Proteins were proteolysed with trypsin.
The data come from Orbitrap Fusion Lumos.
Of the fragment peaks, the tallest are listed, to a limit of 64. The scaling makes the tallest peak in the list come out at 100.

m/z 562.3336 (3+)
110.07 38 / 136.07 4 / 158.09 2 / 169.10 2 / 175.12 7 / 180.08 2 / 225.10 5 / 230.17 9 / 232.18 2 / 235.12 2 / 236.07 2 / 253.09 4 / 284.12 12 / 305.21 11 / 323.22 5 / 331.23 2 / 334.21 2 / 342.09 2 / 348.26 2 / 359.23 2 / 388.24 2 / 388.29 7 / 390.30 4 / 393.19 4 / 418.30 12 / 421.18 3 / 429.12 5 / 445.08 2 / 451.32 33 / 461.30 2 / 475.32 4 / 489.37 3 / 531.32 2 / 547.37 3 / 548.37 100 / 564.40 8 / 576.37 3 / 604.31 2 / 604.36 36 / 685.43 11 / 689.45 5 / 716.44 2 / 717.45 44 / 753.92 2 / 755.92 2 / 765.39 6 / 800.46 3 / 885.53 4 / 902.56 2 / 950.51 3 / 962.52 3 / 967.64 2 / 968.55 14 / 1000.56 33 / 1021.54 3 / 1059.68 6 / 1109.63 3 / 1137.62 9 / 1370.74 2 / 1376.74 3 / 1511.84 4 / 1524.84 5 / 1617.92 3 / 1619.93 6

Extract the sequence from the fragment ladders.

Precursor m/z 562.3336 at 3+ works out to 1683.979 Da neutral mass.

y series, reading in from the C-terminus, initial value water plus a proton (19.018):
y1 451.32: +432.30 = K(+304.21)
y2 548.37: +97.05 = P
y3 685.43: +137.06 = H
y4 800.46: +115.03 = D
y6 968.55: +168.09 = possibly A + P
From the last y ion up to MH+: 716.44 = a gap (residues unknown)

The b ladder begins at 1.007 (a proton) and is read from the N-terminus:
b1 418.30: +417.29 = L/I with the terminal +304.21
b2 475.32: +57.02 = G
b3 604.36: +129.04 = E
b4 717.45: +113.09 = L/I
b6 885.53: +168.08 = possibly A + P
b7 1000.56: +115.03 = D
b8 1137.62: +137.06 = H
From: last b ion; to: whole peptide (MH+ - H2O); difference: 529.36 = possibly K(+304.21) + P

The steps fix [+304.2071]-LGEL[168.08 Da]DHPK[+304.2071], where a mass stands for residues that they leave open. L = Leu or Ile.

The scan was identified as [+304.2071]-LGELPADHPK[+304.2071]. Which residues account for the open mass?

The gap of 168.08 is PA, calculated 168.090.
The whole peptide comes to 1683.981 Da, against 1683.979 measured.

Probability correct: 99%
Annotated peaks: 110.07 = immonium H; 169.10 = internal PA; 225.10 = internal DH-28; 235.12 = internal HP; 253.09 = internal DH; 284.12 = internal PAD; 305.21 = intact tag; 390.30 = a1; 418.30 = b1; 421.18 = internal PADH; 451.32 = y1; 475.32 = b2; 548.37 = y2; 576.37 = a3; 604.36 = b3; 685.43 = y3; 689.45 = a4; 717.45 = b4; 800.46 = y4; 885.53 = b6; 968.55 = y6; 1000.56 = b7; 1109.63 = a8; 1137.62 = b8